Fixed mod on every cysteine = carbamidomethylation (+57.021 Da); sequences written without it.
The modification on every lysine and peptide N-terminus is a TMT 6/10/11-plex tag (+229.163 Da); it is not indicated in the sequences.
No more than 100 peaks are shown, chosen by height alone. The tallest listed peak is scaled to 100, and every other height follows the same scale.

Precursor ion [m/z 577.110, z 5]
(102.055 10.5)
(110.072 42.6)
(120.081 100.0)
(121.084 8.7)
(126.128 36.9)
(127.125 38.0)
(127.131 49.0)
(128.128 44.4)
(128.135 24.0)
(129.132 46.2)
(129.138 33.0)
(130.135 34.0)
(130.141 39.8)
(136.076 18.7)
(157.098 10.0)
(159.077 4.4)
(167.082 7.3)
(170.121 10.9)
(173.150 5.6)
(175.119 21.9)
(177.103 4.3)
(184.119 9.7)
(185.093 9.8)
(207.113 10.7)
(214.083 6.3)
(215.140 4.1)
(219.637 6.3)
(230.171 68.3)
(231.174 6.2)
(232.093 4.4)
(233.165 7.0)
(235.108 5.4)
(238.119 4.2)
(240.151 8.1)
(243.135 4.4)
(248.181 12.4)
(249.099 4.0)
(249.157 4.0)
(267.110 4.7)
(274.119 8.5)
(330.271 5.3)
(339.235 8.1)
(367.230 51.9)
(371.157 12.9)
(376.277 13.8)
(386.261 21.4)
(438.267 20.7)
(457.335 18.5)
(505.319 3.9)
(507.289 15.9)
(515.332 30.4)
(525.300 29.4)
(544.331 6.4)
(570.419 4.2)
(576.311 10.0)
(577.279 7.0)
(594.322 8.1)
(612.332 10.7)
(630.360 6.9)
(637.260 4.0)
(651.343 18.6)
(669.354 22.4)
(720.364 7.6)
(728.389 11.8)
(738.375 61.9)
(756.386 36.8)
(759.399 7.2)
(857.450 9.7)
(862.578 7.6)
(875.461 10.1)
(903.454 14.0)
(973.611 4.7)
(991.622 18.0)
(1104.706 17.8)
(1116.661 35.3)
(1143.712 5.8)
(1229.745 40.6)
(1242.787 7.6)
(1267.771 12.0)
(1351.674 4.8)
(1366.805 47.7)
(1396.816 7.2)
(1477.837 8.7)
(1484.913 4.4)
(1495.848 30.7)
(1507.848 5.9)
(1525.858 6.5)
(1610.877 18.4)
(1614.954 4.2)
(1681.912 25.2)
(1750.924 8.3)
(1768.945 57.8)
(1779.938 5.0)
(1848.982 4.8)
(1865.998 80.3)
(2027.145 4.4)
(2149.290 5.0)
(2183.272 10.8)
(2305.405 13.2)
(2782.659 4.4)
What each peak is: 120.081 Imm-F, 1865.998 y14, 230.171 cleaved tag, 738.375 b6-H2O, 1768.945 y13, 367.230 b1, 127.131 reporter, 1366.805 y9, 129.132 reporter, 128.128 reporter, 110.072 Imm-H, 1229.745 y8, 130.141 reporter, 127.125 reporter, 126.128 reporter, 756.386 b6, 1116.661 y7, 130.135 reporter, 129.138 reporter, 1495.848 y10, 515.332 y4, 525.300 b3, 1681.912 y12, 128.135 reporter, 669.354 b5, 175.119 y1, 438.267 b2, 651.343 b5-H2O, 1610.877 y11, 507.289 b3-H2O, 903.454 b7, 371.157 internal PSAN[Deamidated], 728.389 a6, 207.113 internal SF-CO, 612.332 b4, 102.055 Imm-E, 875.461 a7, 157.098 internal PS-CO, 185.093 internal PS, 184.119 b1 2+, 121.084 Imm-F 13C, 1477.837 y10-H2O, 1750.924 y13-H2O, 339.235 a1, 594.322 b4-H2O, 167.082 internal PS-H2O, 759.399 y6, 630.360 y5, 214.083 internal SSG-H2O, 219.637 b2 2+, 231.174 cleaved tag 13C, 235.108 internal SF, 1848.982 y14-NH3, 267.110 internal EH, 159.077 internal AS, 232.093 internal SSG, 637.260 internal PSAN[Deamidated]EH, 249.099 internal EH-H2O
Proposed sequence: HASSGSFLPSAN[Deamidated]EHLKEDLNLR, 0.99
Modified residues: deamidation on N12
Matched intensity: 80%
Backbone bonds with an ion: 19 of 21
Organism: Homo sapiens
Observed mass: 2880.514 Da
Order not shown by the fragments: L19-L21

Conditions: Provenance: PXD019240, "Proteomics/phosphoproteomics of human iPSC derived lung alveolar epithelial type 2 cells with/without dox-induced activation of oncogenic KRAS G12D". The sample was obtained from Homo sapiens. Sample conditions: strain: iPSC line with NKX2-1 GFP and SFTPC tdTomato reporters; material: iPSC-derived alveolar epithelial type 2 cells; genotype: doxycycline-inducible KRAS G12D in AAVS1; extract: whole proteome; tmt mix: doxycycline vs vehicle. Digestion protease: trypsin. Analysis was carried out on Q Exactive HF-X. These are deconvoluted peaks, so an ion of higher charge, the precursor included, can appear at its 1+ m/z.